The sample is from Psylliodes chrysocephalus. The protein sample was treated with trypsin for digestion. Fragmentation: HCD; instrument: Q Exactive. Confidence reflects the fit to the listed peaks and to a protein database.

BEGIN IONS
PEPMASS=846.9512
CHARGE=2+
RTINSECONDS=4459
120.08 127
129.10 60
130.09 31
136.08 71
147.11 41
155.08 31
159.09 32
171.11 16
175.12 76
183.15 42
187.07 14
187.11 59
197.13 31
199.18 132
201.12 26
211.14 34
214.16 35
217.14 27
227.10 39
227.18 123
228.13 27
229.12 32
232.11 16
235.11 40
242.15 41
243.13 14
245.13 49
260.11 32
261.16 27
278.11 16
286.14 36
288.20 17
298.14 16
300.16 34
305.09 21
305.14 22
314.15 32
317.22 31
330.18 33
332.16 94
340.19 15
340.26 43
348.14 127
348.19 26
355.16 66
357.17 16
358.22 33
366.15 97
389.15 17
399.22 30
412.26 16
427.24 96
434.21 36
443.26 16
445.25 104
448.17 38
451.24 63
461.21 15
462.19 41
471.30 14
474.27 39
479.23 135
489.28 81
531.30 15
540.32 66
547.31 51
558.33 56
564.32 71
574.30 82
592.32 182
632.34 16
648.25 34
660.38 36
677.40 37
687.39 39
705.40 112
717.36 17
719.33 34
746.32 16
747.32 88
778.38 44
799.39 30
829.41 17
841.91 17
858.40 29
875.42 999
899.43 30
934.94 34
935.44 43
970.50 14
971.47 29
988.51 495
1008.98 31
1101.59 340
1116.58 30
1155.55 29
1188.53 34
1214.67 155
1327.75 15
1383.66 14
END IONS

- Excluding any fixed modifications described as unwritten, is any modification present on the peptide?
  The answer is no.

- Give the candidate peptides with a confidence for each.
  FSMLLILPSSDTNVR
Confidence in the match: high

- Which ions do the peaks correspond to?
  Imm-F 120.08
y_1+ 175.12
int LP-CO 183.15
int LL-CO 199.18
int LP 211.14
int ML-CO 217.14
int LL 227.18
b_2+ 235.11
int ML 245.13
int SML-H2O 314.15
int SML 332.16
int LLI 340.26
b_3-H2O+ 348.14
int MLL 358.22
b_3+ 366.15
int SMLL 445.25
a_4+ 451.24
int MLLI 471.30
b_4+ 479.23
y_4+ 489.28
a_5+ 564.32
b_5-H2O+ 574.30
b_5+ 592.32
a_6+ 677.40
b_6-H2O+ 687.39
b_6+ 705.40
y_7+ 778.38
y_8-NH3+ 858.40
y_8+ 875.42
y_9-H2O+ 970.50
y_9-NH3+ 971.47
y_9+ 988.51
y_10+ 1101.59
y_11+ 1214.67
y_12+ 1327.75

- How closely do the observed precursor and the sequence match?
  Calculated m/z 846.9531 implies an error of -2.2 ppm.

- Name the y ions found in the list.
  y1, y4, y7, y8, y9, y10, y11 and y12.